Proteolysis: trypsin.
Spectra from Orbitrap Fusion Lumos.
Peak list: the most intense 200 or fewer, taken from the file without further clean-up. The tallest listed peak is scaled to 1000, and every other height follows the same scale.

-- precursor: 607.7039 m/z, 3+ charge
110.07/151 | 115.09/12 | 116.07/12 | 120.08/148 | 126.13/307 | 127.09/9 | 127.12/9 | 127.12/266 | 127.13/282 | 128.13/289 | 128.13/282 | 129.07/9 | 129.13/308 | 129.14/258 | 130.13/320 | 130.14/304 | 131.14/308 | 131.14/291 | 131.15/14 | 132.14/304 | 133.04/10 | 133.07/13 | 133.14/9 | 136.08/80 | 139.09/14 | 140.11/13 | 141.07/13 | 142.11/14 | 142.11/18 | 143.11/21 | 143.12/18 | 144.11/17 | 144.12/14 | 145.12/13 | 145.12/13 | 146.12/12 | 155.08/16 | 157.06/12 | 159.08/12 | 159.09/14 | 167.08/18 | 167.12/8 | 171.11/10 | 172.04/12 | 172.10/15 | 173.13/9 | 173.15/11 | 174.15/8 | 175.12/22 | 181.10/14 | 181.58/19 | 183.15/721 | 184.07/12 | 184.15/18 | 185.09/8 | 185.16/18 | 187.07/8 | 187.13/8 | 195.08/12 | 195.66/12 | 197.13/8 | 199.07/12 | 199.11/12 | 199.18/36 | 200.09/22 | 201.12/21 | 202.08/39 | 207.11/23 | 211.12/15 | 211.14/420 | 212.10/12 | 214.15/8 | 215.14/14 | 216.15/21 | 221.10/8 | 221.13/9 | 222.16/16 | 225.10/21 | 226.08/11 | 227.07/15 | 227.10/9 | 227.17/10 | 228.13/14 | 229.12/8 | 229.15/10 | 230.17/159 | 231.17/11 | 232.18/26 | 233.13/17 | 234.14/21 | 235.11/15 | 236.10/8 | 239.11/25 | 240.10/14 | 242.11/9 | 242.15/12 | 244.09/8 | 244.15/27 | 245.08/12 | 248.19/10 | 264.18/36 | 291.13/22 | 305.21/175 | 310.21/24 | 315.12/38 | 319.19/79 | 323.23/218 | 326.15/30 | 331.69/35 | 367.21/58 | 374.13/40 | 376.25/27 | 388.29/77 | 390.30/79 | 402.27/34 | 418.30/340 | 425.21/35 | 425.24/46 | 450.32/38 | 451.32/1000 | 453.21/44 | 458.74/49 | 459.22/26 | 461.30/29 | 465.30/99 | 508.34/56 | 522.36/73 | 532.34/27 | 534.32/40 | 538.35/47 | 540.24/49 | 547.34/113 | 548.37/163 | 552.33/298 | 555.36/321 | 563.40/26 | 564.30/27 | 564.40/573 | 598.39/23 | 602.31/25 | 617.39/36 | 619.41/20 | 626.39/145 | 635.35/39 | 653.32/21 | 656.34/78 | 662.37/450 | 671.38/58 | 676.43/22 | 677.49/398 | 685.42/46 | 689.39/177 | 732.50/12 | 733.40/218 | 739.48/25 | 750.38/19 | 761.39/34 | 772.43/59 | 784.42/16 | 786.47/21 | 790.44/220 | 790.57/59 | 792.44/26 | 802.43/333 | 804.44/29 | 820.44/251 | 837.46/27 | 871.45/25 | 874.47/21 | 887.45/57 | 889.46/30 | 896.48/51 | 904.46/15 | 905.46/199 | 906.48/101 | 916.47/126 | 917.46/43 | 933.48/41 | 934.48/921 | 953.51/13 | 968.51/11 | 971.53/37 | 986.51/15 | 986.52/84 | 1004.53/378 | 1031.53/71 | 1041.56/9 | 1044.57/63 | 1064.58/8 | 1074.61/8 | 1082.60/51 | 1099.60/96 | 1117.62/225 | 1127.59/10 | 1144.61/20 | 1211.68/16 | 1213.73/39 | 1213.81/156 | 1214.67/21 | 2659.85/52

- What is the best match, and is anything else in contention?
  (+304.21)-IEDASNPLLLK(+304.21) - 0.99

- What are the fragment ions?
  y(1) (451.32) | y(2) (564.40) | y(3) (677.49) | y(4) (790.57) | b(1) (418.30) | b(2) (547.34) | b(3) (662.37) | b(4) (733.40) | b(5) (820.44) | b(6) (934.48) | b(7) (1031.53) | b(8) (1144.61) | b(5)-H2O (802.43) | b(6)-H2O (916.47) | b(6)-NH3 (917.46) | b(8)-NH3 (1127.59) | a(1) (390.30) | a(5) (792.44) | a(6) (906.48) | int. AS-H2O (141.07) | int. AS (159.08) | int. PL-CO (183.15) | int. SN-H2O (184.07) | int. DA (187.07) | int. LL-CO (199.18) | int. SN (202.08) | int. PL (211.14) | int. NP (212.10) | int. ED-H2O (227.07) | int. LL (227.17) | int. ED (245.08) | whole tag (305.21) | reporter (126.13) | reporter (127.12) | reporter (127.12) | reporter (127.13) | reporter (128.13) | reporter (128.13) | reporter (129.13) | reporter (129.14) | reporter (130.13) | reporter (130.14) | reporter (131.14) | reporter (131.14) | reporter (131.15) | reporter (132.14) | reporter (133.14) | int. PL-CO 13C (184.15)

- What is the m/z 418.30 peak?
  m/z 418.30, ion b(1), the first residue (I), charge 1+.

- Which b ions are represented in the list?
  b1, b2, b3, b4, b5, b6, b7 and b8.

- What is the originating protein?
  MAP kinase-activated protein kinase 2 (Mapkapk2, P49138), residues 361 to 371.

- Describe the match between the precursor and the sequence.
  The expected m/z is 607.7041, making the error -0.3 ppm.